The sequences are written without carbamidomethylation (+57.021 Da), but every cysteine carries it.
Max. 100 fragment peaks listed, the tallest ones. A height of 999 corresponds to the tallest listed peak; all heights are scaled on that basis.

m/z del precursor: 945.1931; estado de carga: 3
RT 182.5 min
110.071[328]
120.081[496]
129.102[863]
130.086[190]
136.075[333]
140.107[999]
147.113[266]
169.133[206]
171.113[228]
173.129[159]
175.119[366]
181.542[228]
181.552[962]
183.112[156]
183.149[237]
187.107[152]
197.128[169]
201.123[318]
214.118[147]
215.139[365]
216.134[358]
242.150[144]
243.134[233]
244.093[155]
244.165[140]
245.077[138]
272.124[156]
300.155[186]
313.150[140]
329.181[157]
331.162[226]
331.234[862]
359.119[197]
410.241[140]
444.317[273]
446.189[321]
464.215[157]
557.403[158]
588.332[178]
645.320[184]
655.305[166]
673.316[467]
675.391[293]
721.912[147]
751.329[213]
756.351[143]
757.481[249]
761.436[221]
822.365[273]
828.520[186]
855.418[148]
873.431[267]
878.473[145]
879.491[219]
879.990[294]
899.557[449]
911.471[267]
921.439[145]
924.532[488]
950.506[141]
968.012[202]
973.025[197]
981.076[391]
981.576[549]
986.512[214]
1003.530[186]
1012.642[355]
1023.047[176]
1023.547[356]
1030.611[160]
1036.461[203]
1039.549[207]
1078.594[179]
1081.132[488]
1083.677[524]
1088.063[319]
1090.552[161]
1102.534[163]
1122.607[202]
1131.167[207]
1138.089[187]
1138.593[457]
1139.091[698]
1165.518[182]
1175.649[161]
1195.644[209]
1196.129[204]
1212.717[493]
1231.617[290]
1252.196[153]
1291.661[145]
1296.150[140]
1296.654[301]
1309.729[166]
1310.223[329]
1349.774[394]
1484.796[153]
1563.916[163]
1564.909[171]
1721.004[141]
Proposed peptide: SKDDQVTVIGAGVTLHEALAAAELLK(prop)K (fairly high, 90%)
Mods: propionylation on K26; Chemical formula: C125H213N33O41; Share of listed intensity explained: 57%; Bond coverage: 19 of 26; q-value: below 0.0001; Protein match: Transketolase (TKT, P29401); Protein's organism: Homo sapiens
Explained peaks: 110.071 = immonium H, 129.102 = y1-H2O, 130.086 = y1-NH3, 147.113 = y1, 171.113 = internal-IG, 173.129 = internal-VT-CO, 183.112 = internal-VT-H2O, 197.128 = internal-TL-H2O, 201.123 = internal-VT, 214.118 = internal-AAA, 215.139 = internal-TL, 216.134 = b2, 242.150 = internal-IGA, 243.134 = internal-EL, 244.093 = internal-DQ, 272.124 = internal-AAE, 313.150 = b3-H2O, 329.181 = internal-QVT, 331.162 = b3, 331.234 = y2, 359.119 = internal-DDQ, 444.317 = y3, 446.189 = b4, 557.403 = y4, 645.320 = a6, 655.305 = b6-H2O, 673.316 = b6, 675.391 = y12²⁺, 756.351 = b7-H2O, 757.481 = y6, 828.520 = y7, 855.418 = b8-H2O, 873.431 = b8, 899.557 = y8, 911.471 = b18²⁺, 924.532 = y18²⁺, 968.012 = b19²⁺, 981.076 = y19²⁺, 981.576 = y19²⁺ iso1, 986.512 = b9, 1003.530 = b20²⁺, 1012.642 = y9, 1030.611 = y20²⁺, 1081.132 = y21²⁺, 1083.677 = y10, 1139.091 = b23²⁺, 1212.717 = y11, 1309.729 = y25²⁺, 1310.223 = y25²⁺ iso1, 1349.774 = y12, 1484.796 = b15, 1563.916 = y14, 1564.909 = y14 iso1

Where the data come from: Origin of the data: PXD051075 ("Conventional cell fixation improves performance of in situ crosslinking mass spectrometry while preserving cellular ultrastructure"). The study's record names Escherichia coli and Homo sapiens. Live, formaldehyde-fixed or fixed+permeabilized A549 cells labeled with 1 mM NHS ester for 30 min, Tris-quenched, formaldehyde reversed by boiling, SP3 cleanup, trypsin digest, C18 ZipTip; nanoLC C18 50 cm, Orbitrap Eclipse DDA stepped HCD. Conditions of this sample: strain: A549; material: cells; treatment: no fixation; dose: 1 mM labeling reagent; time: 30 min labeling; medium: Ham's F-12K with 10% FBS. Proteins were cut into peptides with trypsin. Setup: Orbitrap Eclipse, HCD.